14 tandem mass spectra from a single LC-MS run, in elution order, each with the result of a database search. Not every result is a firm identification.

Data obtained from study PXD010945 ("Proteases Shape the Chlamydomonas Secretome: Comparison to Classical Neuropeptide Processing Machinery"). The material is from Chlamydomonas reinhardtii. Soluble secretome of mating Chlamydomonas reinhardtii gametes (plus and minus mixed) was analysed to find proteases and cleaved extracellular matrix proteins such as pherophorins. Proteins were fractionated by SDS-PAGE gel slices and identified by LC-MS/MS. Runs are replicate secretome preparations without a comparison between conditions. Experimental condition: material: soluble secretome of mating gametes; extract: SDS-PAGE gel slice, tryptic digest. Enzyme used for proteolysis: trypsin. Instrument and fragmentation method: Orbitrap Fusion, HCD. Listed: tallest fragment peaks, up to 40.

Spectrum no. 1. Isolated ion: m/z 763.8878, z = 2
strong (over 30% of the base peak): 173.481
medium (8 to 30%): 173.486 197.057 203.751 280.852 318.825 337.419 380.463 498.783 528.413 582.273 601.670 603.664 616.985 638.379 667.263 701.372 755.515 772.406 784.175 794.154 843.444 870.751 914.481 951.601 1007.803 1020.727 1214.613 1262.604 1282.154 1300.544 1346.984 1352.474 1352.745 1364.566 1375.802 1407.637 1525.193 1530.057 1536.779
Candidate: VEQQQAAAAGGAAAGAR
Confidence: 90%
Elemental formula: C61H103N23O23; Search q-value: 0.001; Observed mass: 1525.761 Da
Labelled peaks: 843.444 [y_11] | 914.481 [y_12] | 772.406 [y_10] | 701.372 [y_9]

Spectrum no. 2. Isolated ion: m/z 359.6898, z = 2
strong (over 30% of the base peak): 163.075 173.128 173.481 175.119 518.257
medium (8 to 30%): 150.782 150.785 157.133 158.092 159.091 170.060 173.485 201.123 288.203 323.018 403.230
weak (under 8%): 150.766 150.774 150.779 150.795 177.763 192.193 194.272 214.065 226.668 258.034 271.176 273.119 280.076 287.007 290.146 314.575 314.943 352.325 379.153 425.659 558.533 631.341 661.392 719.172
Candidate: SLADANK
Confidence: 75%
Observed mass: 717.365 Da
Labelled peaks: 173.128 [a_2] | 518.257 [y_5] | 201.123 [b_2] | 631.341 [y_6]

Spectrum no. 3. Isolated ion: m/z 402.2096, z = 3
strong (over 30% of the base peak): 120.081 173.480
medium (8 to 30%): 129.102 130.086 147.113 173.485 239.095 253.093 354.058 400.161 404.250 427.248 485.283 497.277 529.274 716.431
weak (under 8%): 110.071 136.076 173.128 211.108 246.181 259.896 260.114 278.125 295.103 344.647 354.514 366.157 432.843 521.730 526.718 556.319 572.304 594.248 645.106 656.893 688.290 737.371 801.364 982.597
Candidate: FGM[Oxidation]HAQIGTVK
Confidence: 99%
Elemental formula: C53H85N15O15S; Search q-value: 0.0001; Observed mass: 1203.607 Da
Labelled peaks: 120.081 [Imm-F] | 427.248 [y_8++] | 497.277 [y_10-CH4SO++] | 129.102 [y_1-H2O] | 529.274 [y_10++] | 130.086 [y_1-NH3] | 404.250 [y_4] | 716.431 [y_7] | 147.113 [y_1] | 801.364 [b_7] | 110.071 [Imm-H] | 688.290 [b_6] | 246.181 [y_2] | 344.647 [b_6++] | 737.371 [b_7-CH4SO]

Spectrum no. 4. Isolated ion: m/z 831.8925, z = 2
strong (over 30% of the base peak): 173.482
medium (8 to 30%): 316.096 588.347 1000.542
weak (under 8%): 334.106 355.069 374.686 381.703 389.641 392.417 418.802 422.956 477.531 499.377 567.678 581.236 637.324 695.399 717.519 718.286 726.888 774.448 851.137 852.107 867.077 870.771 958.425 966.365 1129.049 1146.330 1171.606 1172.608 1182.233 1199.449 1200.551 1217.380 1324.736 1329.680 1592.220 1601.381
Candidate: EGM[Oxidation]ASGNPESVTLQAR
Confidence: 90%
Elemental formula: C66H111N21O27S; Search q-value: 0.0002; Observed mass: 1661.770 Da
Labelled peaks: 1000.542 [y_9] | 316.096 [b_3-H2O] | 588.347 [y_5] | 1172.608 [y_11 isotope] | 1171.606 [y_11] | 774.448 [y_7] | 334.106 [b_3] | 1329.680 [y_13]

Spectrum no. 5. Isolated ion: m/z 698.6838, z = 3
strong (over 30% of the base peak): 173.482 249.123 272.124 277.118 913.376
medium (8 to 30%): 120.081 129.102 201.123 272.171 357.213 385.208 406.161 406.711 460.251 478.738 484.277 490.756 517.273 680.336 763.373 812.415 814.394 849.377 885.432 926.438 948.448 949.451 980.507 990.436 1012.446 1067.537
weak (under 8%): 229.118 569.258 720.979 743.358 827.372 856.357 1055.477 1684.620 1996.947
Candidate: KVDAEEAAAAASPAPAAAEEPK
Confidence: 90%
Elemental formula: C89H144N24O34; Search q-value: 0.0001; Observed mass: 2093.030 Da
Labelled peaks: 406.711 [y_8++] | 980.507 [y_10] | 129.102 [y_1-H2O] | 812.415 [y_8] | 885.432 [b_9] | 490.756 [y_10++] | 478.738 [b_10++] | 1067.537 [y_11] | 814.394 [b_8] | 743.358 [b_7]
Probably co-isolated: FEEYM[Oxidation]YGTSPR/2 at m/z 698.30, with 272.171 [y_2] | 277.118 [b_2] | 406.161 [b_3] | 460.251 [y_4] | 517.273 [y_5] | 680.336 [y_6] | 827.372 [y_7] | 990.436 [y_8]

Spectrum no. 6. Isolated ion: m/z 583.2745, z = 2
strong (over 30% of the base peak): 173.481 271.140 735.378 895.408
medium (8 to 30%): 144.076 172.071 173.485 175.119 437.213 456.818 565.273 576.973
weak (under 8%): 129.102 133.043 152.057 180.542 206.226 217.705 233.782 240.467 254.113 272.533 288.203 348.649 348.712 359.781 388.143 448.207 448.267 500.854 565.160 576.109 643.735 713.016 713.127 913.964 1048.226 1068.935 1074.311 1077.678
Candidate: NGVC[Carbamidomethyl]GLQFDR
Confidence: 99%
Elemental formula: C48H76N16O16S; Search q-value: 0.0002; Observed mass: 1164.534 Da
Labelled peaks: 895.408 [y_7] | 735.378 [y_6] | 271.140 [b_3] | 172.071 [b_2] | 437.213 [y_3] | 565.273 [y_4] | 144.076 [a_2] | 175.119 [y_1] | 448.207 [y_7++] | 254.113 [b_3-NH3] | 133.043 [Imm-C(cam)]

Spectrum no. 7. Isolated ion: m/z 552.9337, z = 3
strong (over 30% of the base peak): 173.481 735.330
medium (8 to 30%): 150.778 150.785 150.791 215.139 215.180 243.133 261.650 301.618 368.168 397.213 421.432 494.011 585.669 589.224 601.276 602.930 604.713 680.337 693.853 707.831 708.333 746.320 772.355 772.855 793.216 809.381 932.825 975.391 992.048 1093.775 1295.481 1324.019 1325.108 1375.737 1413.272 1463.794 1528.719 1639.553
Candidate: LENVHDLTPDNFDK
Confidence: 90%
Elemental formula: C72H109N19O26; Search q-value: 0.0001; Observed mass: 1655.779 Da
Labelled peaks: 735.330 [y_6] | 708.333 [b_6] | 215.139 [a_2] | 368.168 [y_6++] | 707.831 [y_12++] | 772.855 [y_13++ isotope] | 601.276 [y_10++] | 772.355 [y_13++] | 243.133 [b_2] | 680.337 [a_6] | 589.224 [int. PDNFD]

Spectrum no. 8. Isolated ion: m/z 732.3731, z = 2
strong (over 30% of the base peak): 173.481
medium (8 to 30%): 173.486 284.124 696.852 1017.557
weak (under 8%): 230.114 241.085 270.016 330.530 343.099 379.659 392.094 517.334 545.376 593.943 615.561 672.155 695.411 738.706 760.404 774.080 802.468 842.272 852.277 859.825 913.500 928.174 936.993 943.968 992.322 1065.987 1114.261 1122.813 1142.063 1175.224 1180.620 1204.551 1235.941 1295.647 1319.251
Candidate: APDYSQGEVSGLLK
Confidence: 99%
Elemental formula: C64H102N16O23; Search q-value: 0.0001; Observed mass: 1462.732 Da
Labelled peaks: 1017.557 [y_10] | 284.124 [b_3] | 696.852 [y_13++] | 1295.647 [y_12] | 802.468 [y_8] | 517.334 [y_5] | 1180.620 [y_11] | 1204.551 [b_12] | 913.500 [y_9-NH3]

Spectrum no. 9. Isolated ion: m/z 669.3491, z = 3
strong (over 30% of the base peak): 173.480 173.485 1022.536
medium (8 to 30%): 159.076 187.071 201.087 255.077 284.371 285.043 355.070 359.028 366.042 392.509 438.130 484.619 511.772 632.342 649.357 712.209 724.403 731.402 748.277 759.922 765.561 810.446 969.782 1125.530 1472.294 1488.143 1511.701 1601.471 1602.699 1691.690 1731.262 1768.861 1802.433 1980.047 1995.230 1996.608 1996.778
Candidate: ADAETALALQPGHVDATGLR
Confidence: 90%
Elemental formula: C85H140N26O30; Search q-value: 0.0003; Observed mass: 2005.025 Da
Labelled peaks: 1022.536 [y_10] | 511.772 [y_10++] | 724.403 [y_14++] | 810.446 [y_16++] | 731.402 [y_7] | 187.071 [b_2] | 632.342 [y_6] | 759.922 [y_15++] | 159.076 [a_2]

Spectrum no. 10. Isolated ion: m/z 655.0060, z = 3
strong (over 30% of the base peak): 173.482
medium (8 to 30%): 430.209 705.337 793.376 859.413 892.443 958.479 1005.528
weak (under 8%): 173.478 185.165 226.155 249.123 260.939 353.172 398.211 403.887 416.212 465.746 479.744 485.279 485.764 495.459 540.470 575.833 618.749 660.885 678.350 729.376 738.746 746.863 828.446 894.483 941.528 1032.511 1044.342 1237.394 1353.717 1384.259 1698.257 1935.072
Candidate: KGPAFGM[Oxidation]PGVLVDGM[Oxidation]DVLK
Confidence: 90%
Elemental formula: C87H143N21O26S2; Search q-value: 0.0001; Observed mass: 1961.996 Da
Labelled peaks: 705.337 [b_7] | 892.443 [y_8] | 793.376 [y_7] | 958.479 [b_10] | 859.413 [b_9] | 1005.528 [y_9] | 430.209 [b_9++] | 894.483 [b_10-CH4SO] | 353.172 [b_7++] | 479.744 [b_10++] | 678.350 [y_6] | 729.376 [y_7-CH4SO] | 828.446 [y_8-CH4SO] | 941.528 [y_9-CH4SO]

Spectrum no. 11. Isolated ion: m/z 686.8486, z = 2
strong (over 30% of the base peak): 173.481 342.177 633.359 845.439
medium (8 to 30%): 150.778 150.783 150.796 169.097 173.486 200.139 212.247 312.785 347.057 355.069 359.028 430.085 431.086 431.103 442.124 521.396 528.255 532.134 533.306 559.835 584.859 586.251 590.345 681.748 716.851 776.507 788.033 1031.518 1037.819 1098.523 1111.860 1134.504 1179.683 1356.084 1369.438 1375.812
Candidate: VNQWPDPEFIK
Confidence: 90%
Elemental formula: C65H93N15O18; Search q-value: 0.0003; Observed mass: 1371.683 Da
Labelled peaks: 845.439 [y_7] | 633.359 [y_5] | 342.177 [b_3] | 1031.518 [y_8] | 528.255 [b_4] | 586.251 [int. PDPEF]

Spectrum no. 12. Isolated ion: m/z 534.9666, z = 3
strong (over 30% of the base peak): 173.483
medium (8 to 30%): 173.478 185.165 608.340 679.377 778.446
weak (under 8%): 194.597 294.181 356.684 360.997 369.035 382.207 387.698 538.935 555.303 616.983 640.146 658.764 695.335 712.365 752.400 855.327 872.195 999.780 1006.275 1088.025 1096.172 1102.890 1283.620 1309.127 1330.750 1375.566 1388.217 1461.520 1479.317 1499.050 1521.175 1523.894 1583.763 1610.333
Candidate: VIDAGANALVAGSAVFK
Confidence: 90%
Elemental formula: C72H119N19O22; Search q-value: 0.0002; Observed mass: 1601.878 Da
Labelled peaks: 679.377 [y_7] | 778.446 [y_8] | 185.165 [a_2] | 608.340 [y_6] | 712.365 [b_8] | 695.335 [b_8-NH3] | 294.181 [y_2]

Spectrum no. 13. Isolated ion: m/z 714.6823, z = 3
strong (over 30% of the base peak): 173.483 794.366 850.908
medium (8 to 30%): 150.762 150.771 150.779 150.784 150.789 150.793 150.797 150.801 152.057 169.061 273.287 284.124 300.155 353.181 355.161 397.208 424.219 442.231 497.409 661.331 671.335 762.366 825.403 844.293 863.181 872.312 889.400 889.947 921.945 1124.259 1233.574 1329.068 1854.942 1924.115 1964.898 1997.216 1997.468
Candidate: EGLAALPADAASSVGAM[Oxidation]LC[Carbamidomethyl]GHK
Confidence: 60%
Observed mass: 2141.025 Da
Labelled peaks: 794.366 [y_16++] | 850.908 [y_17++] | 762.366 [y_16-CH4SO++] | 889.400 [y_8] | 353.181 [b_4-H2O] | 921.945 [y_19++] | 284.124 [int. PAD] | 300.155 [b_3] | 825.403 [y_8-CH4SO] | 424.219 [b_5-H2O] | 169.061 [b_2-H2O] | 1233.574 [y_12] | 442.231 [b_5] | 397.208 [int. LPAD] | 355.161 [int. PADA] | 889.947 [y_19-CH4SO++]

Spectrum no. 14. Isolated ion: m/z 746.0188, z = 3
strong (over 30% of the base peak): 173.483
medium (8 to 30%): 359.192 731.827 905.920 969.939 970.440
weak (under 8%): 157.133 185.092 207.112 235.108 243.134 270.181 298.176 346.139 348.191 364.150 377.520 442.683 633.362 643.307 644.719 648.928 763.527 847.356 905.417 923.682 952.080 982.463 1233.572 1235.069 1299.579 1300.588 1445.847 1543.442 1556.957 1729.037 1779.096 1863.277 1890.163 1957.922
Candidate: [Acetyl]-AALESFLYTSESVNEGHPDK
Confidence: 90%
Elemental formula: C98H146N24O36; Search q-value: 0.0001; Observed mass: 2235.035 Da
Labelled peaks: 970.440 [y_17++ isotope] | 969.939 [y_17++] | 359.192 [y_3] | 731.827 [y_13++] | 298.176 [b_3] | 643.307 [b_6-H2O] | 270.181 [a_3] | 1300.588 [y_12 isotope] | 1299.579 [y_12] | 982.463 [y_9] | 905.417 [y_16++] | 185.092 [b_2]